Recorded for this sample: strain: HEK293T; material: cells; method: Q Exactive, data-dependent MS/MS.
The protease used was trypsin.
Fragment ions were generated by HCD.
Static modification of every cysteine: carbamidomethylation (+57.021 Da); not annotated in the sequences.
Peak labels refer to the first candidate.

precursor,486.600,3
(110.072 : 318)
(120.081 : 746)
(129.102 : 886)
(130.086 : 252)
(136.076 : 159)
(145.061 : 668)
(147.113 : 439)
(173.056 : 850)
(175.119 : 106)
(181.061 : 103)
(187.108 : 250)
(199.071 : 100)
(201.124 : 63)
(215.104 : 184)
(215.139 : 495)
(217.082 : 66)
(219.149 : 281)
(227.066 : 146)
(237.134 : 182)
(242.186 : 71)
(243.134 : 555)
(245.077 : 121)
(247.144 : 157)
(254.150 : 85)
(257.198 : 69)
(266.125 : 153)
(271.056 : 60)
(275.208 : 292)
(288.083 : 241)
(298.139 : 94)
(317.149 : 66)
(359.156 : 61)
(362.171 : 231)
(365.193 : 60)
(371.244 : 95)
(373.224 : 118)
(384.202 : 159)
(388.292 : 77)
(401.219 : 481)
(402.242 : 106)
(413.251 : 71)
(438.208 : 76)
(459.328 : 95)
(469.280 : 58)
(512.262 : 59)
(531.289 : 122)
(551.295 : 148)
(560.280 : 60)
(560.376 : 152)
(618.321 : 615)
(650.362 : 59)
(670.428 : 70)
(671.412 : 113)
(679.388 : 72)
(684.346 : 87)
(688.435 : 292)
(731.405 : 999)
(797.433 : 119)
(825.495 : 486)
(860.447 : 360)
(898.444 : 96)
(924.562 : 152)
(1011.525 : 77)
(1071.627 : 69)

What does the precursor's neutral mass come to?
The calculation (m/z − 1.00728) × 3 returns 1456.778 Da.

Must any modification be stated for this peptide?
Yes - carbamylation on the N-terminus.

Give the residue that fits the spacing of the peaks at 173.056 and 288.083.
Here the gap is 115.027, a match for aspartate (D) with its residue mass of 115.027.

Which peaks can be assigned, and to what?
  147.113 y1
  275.208 y2
  388.292 y3
  459.328 y4
  560.376 y5
  688.435 y6
  825.495 y7
  413.251 y7(2+)
  924.562 y8
  1071.627 y9
  173.056 b1
  288.083 b2
  129.102 y1-H2O
  130.086 y1-NH3
  257.198 y2-H2O
  670.428 y6-H2O
  671.412 y6-NH3
  145.061 a1
  359.156 a3
  362.171 internal-DVF
  365.193 internal-VHQ
  384.202 internal-FVH
  438.208 internal-HQTA
  512.262 internal-FVHQ
  110.072 H immonium
  120.081 F immonium

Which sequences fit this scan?
[Carbamyl]-EDVFVHQTAIKK (very likely)

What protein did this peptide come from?
Y-box-binding protein 1 (YBX1, P67809), residues 82 to 93; number of other genes with the same peptide: 1.